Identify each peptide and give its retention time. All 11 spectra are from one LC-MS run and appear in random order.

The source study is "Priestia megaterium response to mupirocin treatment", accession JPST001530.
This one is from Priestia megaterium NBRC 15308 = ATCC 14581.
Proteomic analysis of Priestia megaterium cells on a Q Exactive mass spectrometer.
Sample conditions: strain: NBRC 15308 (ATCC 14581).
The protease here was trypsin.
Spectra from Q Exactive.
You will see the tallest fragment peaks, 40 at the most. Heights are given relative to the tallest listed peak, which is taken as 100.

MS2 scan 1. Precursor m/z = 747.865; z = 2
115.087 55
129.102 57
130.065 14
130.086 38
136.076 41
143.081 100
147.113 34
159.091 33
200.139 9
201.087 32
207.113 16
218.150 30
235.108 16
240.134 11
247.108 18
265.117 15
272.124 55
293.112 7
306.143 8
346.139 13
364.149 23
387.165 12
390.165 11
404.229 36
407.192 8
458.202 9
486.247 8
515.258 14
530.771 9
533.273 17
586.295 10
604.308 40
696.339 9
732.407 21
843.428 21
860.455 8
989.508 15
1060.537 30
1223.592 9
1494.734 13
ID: AAEYAEQKAEWAK, probability 99%
Fragment assignments: 115.087 is a2, 129.102 is y1-H2O, 130.086 is y1-NH3, 136.076 is immonium Y, 143.081 is b2, 147.113 is y1, 159.091 is immonium W, 200.139 is y2-H2O, 201.087 is internal AE, 207.113 is internal YA-CO, 218.150 is y2, 235.108 is internal YA, 265.117 is internal EY-CO, 272.124 is b3, 293.112 is internal EY, 346.139 is internal AEY-H2O, 364.149 is internal AEY, 387.165 is internal AEW, 404.229 is y3, 458.202 is internal AEWA, 486.247 is y8-H2O++, 515.258 is y4-H2O, 530.771 is y9++, 533.273 is y4, 586.295 is y5-H2O, 604.308 is y5, 732.407 is y6, 843.428 is y7-NH3, 860.455 is y7, 989.508 is y8, 1060.537 is y9, 1223.592 is y10
Recorded at 22.5 min

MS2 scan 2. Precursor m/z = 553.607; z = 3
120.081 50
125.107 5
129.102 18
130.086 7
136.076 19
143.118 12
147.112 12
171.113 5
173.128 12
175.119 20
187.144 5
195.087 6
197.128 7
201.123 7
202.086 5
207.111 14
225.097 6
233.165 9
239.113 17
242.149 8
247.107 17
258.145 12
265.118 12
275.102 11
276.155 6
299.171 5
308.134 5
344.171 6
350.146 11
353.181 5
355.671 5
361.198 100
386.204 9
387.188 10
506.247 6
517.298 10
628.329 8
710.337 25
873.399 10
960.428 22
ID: LSFITHSYPHDWR, probability 99%
Fragment assignments: 120.081 is immonium F, 136.076 is immonium Y, 173.128 is a2, 175.119 is y1, 201.123 is b2, 225.097 is internal HS, 239.113 is internal TH, 344.171 is y2-NH3, 350.146 is internal PHD, 355.671 is y5++, 361.198 is y2, 710.337 is y5, 873.399 is y6, 960.428 is y7
Recorded at 48.9 min

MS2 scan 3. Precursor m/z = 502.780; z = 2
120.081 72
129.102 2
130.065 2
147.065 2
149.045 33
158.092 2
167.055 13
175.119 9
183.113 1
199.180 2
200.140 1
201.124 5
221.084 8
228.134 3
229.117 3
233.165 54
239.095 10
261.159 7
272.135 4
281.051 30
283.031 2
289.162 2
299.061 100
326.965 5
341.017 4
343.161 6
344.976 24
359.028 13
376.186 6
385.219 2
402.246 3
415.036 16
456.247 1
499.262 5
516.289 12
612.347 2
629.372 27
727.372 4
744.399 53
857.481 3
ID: FIDINLNR, probability 99%
Fragment assignments: 120.081 is immonium F, 158.092 is y1-NH3, 175.119 is y1, 200.140 is internal IN-CO, 201.124 is internal ID-CO, 228.134 is internal IN, 229.117 is internal ID, 233.165 is a2, 261.159 is b2, 272.135 is y2-NH3, 289.162 is y2, 343.161 is internal DIN, 376.186 is b3, 385.219 is y3-NH3, 402.246 is y3, 456.247 is internal IDIN, 499.262 is y4-NH3, 516.289 is y4, 612.347 is y5-NH3, 629.372 is y5, 727.372 is y6-NH3, 744.399 is y6, 857.481 is y7
Recorded at 60.8 min

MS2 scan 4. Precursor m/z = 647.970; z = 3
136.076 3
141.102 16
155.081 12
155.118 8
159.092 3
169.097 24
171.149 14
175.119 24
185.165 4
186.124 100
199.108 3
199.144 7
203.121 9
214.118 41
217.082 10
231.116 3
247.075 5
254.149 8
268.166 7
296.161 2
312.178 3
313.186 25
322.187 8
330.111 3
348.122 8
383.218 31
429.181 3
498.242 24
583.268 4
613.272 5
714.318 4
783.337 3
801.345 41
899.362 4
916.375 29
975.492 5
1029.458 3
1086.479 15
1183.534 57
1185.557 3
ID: NVVVMDTPGIDSTDDAHR, probability 99%
Fragment assignments: 155.081 is internal PG, 171.149 is internal VV-CO, 175.119 is y1, 186.124 is a2, 199.108 is internal TP, 199.144 is internal VV, 203.121 is internal VM-CO, 214.118 is b2, 217.082 is internal DT, 231.116 is internal VM, 247.075 is internal MD, 268.166 is internal PGI, 296.161 is b3-NH3, 312.178 is y2, 313.186 is b3, 330.111 is internal MDT-H2O, 348.122 is internal MDT, 383.218 is y3, 498.242 is y4, 583.268 is y11-H2O++, 613.272 is y5, 714.318 is y6, 783.337 is y7-H2O, 801.345 is y7, 916.375 is y8, 1029.458 is y9, 1086.479 is y10, 1183.534 is y11
Recorded at 45.9 min

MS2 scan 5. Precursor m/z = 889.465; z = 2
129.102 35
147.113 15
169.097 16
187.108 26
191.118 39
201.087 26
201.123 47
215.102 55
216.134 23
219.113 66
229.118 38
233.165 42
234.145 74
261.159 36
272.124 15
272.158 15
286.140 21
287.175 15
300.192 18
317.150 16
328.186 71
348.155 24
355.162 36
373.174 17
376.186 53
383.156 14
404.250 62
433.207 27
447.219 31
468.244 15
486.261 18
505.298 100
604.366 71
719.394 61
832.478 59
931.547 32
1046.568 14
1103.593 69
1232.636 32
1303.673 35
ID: VDIFAEGDVIDVTGISK, probability 99%
Fragment assignments: 129.102 is y1-H2O, 147.113 is y1, 187.108 is a2, 191.118 is internal FA-CO, 201.087 is internal AE, 201.123 is internal VT, 215.102 is b2, 216.134 is y2-H2O, 219.113 is internal FA, 229.118 is internal DI, 233.165 is internal IF-CO, 234.145 is y2, 261.159 is internal IF, 272.124 is internal GDV, 272.158 is internal TGI, 300.192 is a3, 328.186 is b3, 348.155 is internal FAE, 373.174 is internal DVTG, 376.186 is internal DIF, 404.250 is y4, 505.298 is y5, 604.366 is y6, 719.394 is y7, 832.478 is y8, 931.547 is y9, 1046.568 is y10, 1103.593 is y11, 1232.636 is y12, 1303.673 is y13
Recorded at 98.7 min

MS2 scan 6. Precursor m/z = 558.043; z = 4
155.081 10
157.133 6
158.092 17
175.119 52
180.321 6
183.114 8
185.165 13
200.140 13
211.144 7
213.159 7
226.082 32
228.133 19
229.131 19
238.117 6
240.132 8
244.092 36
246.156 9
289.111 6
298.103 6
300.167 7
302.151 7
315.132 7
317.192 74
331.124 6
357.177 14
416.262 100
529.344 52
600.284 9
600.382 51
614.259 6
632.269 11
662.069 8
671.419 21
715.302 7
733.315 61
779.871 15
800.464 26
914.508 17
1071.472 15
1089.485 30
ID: TPGFSGADLENLLNEAALVAAR, probability 99%
Fragment assignments: 155.081 is internal PG, 158.092 is y1-NH3, 175.119 is y1, 185.165 is internal LV-CO, 213.159 is internal LV, 226.082 is internal EN-H2O, 228.133 is a3, 229.131 is y2-NH3, 238.117 is b3-H2O, 244.092 is internal EN, 246.156 is y2, 300.167 is y3-NH3, 302.151 is internal PGF, 315.132 is internal NEA, 317.192 is y3, 331.124 is internal SGAD, 357.177 is internal LEN, 416.262 is y4, 529.344 is y5, 600.382 is y6, 671.419 is y7, 715.302 is b8-H2O, 733.315 is b8, 800.464 is y8, 914.508 is y9, 1071.472 is b11-H2O, 1089.485 is b11
Recorded at 107.7 min

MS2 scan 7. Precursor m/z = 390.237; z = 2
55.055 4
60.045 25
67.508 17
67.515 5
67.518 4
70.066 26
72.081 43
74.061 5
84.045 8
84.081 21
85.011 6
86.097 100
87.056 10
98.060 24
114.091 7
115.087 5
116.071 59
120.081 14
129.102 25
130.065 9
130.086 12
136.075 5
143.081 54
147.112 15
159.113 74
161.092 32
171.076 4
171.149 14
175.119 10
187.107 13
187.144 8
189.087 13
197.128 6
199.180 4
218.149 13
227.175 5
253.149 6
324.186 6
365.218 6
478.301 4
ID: STLLFAK, probability 98%
Fragment assignments: 60.045 is a1, 74.061 is immonium T, 84.081 is immonium K-NH3, 86.097 is immonium L/I, 120.081 is immonium F, 129.102 is y1-H2O, 130.086 is y1-NH3, 147.112 is y1, 161.092 is a2, 171.076 is b2-H2O, 189.087 is b2, 218.149 is y2, 365.218 is y3, 478.301 is y4
Recorded at 40.7 min

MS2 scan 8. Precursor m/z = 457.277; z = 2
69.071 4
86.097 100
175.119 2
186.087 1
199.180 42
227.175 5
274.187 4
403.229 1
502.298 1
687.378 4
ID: IIGQVEVR, probability 99%
Fragment assignments: 86.097 is immonium L/I, 175.119 is y1, 186.087 is internal GQ, 199.180 is a2, 227.175 is b2, 274.187 is y2, 403.229 is y3, 502.298 is y4, 687.378 is y6
Recorded at 28.1 min

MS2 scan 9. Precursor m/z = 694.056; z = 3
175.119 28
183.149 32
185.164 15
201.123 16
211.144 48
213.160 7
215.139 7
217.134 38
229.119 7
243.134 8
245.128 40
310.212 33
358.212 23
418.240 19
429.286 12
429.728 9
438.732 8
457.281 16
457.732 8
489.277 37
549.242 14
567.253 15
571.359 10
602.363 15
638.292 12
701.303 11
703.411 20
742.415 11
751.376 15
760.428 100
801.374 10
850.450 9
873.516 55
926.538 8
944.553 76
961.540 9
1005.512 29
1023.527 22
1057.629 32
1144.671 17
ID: FPLVLGGDHSIAIGTLAGVSR, probability 99%
Fragment assignments: 175.119 is y1, 183.149 is internal PL-CO, 185.164 is internal LV-CO, 201.123 is internal SI, 211.144 is internal PL, 213.160 is internal LV, 215.139 is internal TL, 217.134 is a2, 245.128 is b2, 310.212 is internal PLV, 358.212 is b3, 418.240 is y4, 429.286 is a4, 457.281 is b4, 489.277 is y5, 602.363 is y6, 703.411 is y7, 742.415 is y8-H2O, 760.428 is y8, 873.516 is y9, 926.538 is y10-H2O, 944.553 is y10, 1005.512 is b10-H2O, 1023.527 is b10, 1057.629 is y11, 1144.671 is y12
Recorded at 96.1 min

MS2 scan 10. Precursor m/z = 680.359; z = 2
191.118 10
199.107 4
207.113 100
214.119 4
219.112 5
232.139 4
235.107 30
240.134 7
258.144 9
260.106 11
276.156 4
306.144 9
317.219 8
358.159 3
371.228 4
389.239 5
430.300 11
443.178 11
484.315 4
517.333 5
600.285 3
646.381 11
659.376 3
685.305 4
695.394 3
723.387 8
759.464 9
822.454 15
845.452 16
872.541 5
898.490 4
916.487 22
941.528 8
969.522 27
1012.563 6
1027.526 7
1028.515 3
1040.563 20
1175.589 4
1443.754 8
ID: AIMQAWNDIGIK, probability 99%
Fragment assignments: 317.219 is y3, 430.300 is y4, 659.376 is y6, 845.452 is y7, 916.487 is y8, 1027.526 is y9-NH3, 1175.589 is y10
Recorded at 81.9 min

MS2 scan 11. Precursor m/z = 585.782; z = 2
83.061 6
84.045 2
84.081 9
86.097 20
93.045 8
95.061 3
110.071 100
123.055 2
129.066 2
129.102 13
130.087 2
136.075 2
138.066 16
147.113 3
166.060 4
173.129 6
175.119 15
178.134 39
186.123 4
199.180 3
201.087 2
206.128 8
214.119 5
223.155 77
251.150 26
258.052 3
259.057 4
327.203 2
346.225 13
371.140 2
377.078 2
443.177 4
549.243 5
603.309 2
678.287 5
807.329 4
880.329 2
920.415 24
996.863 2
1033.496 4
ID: HIIEENMER, probability 99%
Fragment assignments: 84.045 is immonium E-H2O, 86.097 is immonium L/I, 110.071 is immonium H, 175.119 is y1, 223.155 is a2, 251.150 is b2, 346.225 is b3-H2O, 549.243 is y4, 678.287 is y5, 807.329 is y6, 920.415 is y7, 1033.496 is y8
Recorded at 18.9 min